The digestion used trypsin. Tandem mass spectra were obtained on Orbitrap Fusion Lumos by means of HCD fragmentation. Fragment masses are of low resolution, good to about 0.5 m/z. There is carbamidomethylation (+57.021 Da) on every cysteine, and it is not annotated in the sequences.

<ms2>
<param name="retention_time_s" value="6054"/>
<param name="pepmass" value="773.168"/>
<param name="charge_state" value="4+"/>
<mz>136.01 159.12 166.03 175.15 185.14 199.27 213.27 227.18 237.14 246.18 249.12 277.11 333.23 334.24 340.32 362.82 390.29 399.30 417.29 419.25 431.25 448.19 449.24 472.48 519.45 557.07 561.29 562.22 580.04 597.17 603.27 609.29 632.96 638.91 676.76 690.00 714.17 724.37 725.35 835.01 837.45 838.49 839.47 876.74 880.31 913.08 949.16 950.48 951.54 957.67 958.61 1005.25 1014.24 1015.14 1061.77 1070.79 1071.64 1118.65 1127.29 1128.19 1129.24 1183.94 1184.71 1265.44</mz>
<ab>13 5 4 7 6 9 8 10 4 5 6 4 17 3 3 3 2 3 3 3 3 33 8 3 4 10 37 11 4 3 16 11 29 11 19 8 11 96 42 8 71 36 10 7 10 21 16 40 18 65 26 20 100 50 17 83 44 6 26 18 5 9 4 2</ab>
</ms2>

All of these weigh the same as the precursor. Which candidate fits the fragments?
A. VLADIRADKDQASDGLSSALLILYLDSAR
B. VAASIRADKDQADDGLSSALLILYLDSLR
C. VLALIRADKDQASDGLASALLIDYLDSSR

Pick A, VLADIRADKDQASDGLSSALLILYLDSAR. Matched b and y ion counts: 26 for A, 4 for B and 11 for C.

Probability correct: 0.99
Labelled peaks: 136.01 is imm(Y); 175.15 is y1; 185.14 is a2; 213.27 is b2; 246.18 is y2; 333.23 is y3; 362.82 is y6(2+); 399.30 is b4; 419.25 is y7(2+); 431.25 is y4-17; 448.19 is y4; 449.24 is y4 13C; 557.07 is b16(3+); 561.29 is y5; 562.22 is y5 13C; 638.91 is b19(3+); 714.17 is b21(3+); 724.37 is y6; 725.35 is y6 13C; 835.01 is b16(2+); 837.45 is y7; 838.49 is y7 13C; 913.08 is b18-18(2+); 949.16 is b27(3+) or b19-17(2+); 950.48 is y8; 951.54 is y8 13C; 957.67 is b19(2+); 1005.25 is b20-18(2+); 1014.24 is b20(2+); 1061.77 is b21-18(2+); 1070.79 is b21(2+); 1127.29 is b22(2+); 1183.94 is b23(2+)